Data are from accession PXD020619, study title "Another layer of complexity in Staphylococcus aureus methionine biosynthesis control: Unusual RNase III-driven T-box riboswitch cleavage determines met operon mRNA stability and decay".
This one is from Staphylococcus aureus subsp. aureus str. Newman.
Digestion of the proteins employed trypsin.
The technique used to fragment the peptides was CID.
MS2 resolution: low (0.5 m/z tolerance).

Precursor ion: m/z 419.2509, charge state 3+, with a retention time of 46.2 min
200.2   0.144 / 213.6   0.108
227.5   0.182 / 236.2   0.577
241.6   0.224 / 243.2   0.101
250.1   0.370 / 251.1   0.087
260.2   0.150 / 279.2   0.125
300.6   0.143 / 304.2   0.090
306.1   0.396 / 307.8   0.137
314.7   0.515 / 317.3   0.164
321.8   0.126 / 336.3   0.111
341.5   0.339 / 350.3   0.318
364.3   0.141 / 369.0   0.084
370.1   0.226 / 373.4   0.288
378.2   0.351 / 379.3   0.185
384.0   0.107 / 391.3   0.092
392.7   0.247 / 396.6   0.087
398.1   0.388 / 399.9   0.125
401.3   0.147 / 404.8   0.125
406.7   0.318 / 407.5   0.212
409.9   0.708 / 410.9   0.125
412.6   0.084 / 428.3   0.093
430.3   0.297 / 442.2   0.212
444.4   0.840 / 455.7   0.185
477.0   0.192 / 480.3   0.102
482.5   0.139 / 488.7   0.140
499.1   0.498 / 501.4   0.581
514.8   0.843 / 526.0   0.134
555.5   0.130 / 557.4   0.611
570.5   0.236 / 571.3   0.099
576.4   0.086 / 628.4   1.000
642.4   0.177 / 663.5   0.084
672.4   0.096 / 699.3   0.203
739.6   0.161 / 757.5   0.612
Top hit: (cam)-GKNAAEAIAILK
Posterior probability: 35%
Other candidates: GK(cam)NAAEAIAILK, 25%; other, 40%
Matched peaks for the leading candidate:
200.2   0.144 ? / 213.6   0.108 ?
227.5   0.182 ? / 236.2   0.577 ?
241.6   0.224 ? / 243.2   0.101 b2
250.1   0.370 b5++ / 251.1   0.087 ?
260.2   0.150 y2 / 279.2   0.125 ?
300.6   0.143 ? / 304.2   0.090 ?
306.1   0.396 ? / 307.8   0.137 ?
314.7   0.515 b6++ or y6++ / 317.3   0.164 ?
321.8   0.126 ? / 336.3   0.111 ?
341.5   0.339 ? / 350.3   0.318 b7++
364.3   0.141 ? / 369.0   0.084 ?
370.1   0.226 ? / 373.4   0.288 y3
378.2   0.351 ? / 379.3   0.185 ?
384.0   0.107 ? / 391.3   0.092 ?
392.7   0.247 ? / 396.6   0.087 ?
398.1   0.388 ? / 399.9   0.125 ?
401.3   0.147 ? / 404.8   0.125 ?
406.7   0.318 b8++ / 407.5   0.212 ?
409.9   0.708 ? / 410.9   0.125 ?
412.6   0.084 ? / 428.3   0.093 b4
430.3   0.297 ? / 442.2   0.212 b9++
444.4   0.840 y4 / 455.7   0.185 ?
477.0   0.192 ? / 480.3   0.102 ?
482.5   0.139 ? / 488.7   0.140 ?
499.1   0.498 b10++ / 501.4   0.581 ?
514.8   0.843 ? / 526.0   0.134 ?
555.5   0.130 b11++ / 557.4   0.611 y5
570.5   0.236 ? / 571.3   0.099 ?
576.4   0.086 ? / 628.4   1.000 y6
642.4   0.177 ? / 663.5   0.084 ?
672.4   0.096 ? / 699.3   0.203 b7
739.6   0.161 ? / 757.5   0.612 y7